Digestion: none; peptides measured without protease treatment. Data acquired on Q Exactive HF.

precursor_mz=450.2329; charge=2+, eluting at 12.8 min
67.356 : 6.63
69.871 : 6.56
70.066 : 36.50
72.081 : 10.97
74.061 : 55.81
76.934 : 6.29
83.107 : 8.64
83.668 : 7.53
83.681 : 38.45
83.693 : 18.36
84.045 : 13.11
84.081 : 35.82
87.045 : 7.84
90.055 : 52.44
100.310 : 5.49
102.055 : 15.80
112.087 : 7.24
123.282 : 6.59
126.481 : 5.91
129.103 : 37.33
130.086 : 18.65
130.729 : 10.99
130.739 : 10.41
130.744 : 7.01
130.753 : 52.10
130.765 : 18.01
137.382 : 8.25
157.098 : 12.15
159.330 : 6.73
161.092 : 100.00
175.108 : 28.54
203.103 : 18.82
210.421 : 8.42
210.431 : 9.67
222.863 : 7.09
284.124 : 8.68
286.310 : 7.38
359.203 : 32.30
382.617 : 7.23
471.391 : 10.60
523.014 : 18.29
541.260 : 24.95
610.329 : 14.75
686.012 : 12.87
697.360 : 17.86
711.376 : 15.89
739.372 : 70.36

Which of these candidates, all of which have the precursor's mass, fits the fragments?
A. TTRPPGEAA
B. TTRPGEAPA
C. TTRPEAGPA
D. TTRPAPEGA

A = TTRPPGEAA. Matched b and y ions per candidate: 8 for A, 5 for B, 5 for C and 5 for D.

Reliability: 99%
Fragment matches:
70.066	imm P
74.061	a1
84.045	imm E-H2O
90.055	y1
102.055	imm E
112.087	imm R-NH3
161.092	y2
175.108	a2
203.103	b2
284.124	int(PGE)
359.203	b3
541.260	y6
610.329	b6
697.360	y7
711.376	a7
739.372	b7